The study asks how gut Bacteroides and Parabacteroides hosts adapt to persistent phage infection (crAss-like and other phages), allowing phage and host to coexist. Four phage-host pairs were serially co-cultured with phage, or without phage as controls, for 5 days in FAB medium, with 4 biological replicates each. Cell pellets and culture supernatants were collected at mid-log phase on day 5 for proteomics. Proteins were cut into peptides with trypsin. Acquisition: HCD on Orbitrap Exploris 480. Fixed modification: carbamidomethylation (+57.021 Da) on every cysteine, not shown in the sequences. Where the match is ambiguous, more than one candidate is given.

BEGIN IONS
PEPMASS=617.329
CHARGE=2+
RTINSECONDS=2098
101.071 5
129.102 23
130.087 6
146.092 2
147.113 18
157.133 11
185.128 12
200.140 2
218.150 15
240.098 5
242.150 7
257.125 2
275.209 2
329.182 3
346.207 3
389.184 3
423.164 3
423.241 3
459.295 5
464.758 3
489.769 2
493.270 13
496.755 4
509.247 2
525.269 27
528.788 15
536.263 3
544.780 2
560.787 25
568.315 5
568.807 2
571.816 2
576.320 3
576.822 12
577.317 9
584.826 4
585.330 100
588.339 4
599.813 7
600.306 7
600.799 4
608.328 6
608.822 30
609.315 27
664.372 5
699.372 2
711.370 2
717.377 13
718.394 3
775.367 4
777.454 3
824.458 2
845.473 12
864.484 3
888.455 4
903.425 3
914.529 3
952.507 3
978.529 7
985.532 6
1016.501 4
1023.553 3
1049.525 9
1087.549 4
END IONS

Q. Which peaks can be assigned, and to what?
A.
ion	m/z
y1 +K	147.113
y2 +A	218.150
y3 +Q	346.207
y4 +L	459.295
y5 +E	588.339
y6 +E	717.377
y7 +K	845.473
y7 2+	423.241
y8 2+ +M(ox)	496.755
y9 +G	1049.525
y9 2+	525.269
y10 2+ +A	560.787
b2 +LA	185.128
b3 +G	242.150
b4 +M(ox)	389.184
b7 +KEE	775.367
b8 +L	888.455
b9 +Q	1016.501
b10 +A	1087.549
y1-H2O	129.102
y1-NH3	130.087
y2-H2O	200.140
y3-NH3	329.182
y6-H2O	699.372
y8-CH4SO 2+	464.758
y9-CH4SO	985.532
y9-CH4SO 2+	493.270
y10-CH4SO 2+	528.788
b7-CH4SO	711.370
b9-CH4SO	952.507
b10-CH4SO	1023.553
a2	157.133
precursor-CH4SO 2+	585.330
precursor-H2O 2+	608.328
precursor-NH3 2+	608.822
imm Q	101.071

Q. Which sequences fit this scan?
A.
- LAGM(ox)KEELQAK, probability 99%
Further peaks fit a co-eluting peptide: QQNSIELM(ox)KK (2+, m/z 617.83): b2 257.125, y2 275.209, y5 664.372, y6 777.454, y7 864.484, y8 978.529